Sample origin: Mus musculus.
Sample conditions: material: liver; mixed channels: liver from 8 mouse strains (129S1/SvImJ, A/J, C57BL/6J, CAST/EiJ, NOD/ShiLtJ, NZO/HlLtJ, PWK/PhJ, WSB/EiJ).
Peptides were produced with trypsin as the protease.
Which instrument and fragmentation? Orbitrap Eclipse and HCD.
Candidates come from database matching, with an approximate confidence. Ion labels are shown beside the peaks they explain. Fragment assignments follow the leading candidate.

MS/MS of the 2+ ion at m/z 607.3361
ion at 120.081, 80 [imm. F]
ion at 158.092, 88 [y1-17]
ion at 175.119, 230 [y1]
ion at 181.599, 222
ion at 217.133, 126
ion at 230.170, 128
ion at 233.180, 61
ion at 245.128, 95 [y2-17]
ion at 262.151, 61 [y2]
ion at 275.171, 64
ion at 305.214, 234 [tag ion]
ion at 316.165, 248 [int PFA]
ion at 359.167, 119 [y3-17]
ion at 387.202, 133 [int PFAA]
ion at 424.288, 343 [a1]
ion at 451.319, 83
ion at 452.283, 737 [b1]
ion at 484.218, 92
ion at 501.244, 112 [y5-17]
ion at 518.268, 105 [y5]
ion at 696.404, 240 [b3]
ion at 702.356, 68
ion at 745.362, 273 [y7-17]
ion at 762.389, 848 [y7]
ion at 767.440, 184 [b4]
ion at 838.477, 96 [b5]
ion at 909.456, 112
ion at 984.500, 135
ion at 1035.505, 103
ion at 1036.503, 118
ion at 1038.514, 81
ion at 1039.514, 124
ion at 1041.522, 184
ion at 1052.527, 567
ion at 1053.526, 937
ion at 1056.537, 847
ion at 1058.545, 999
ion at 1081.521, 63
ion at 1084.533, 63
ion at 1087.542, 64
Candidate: [+304.2071]-FPFAANSR - high
Molecular formula: C50[13C]7H85N13[15N]2O14
Precursor error: +0.0 ppm
Intensity explained: 45%
Bond coverage: 6 of 7
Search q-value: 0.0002
Species: Mus musculus
Measured neutral mass: 1212.658 Da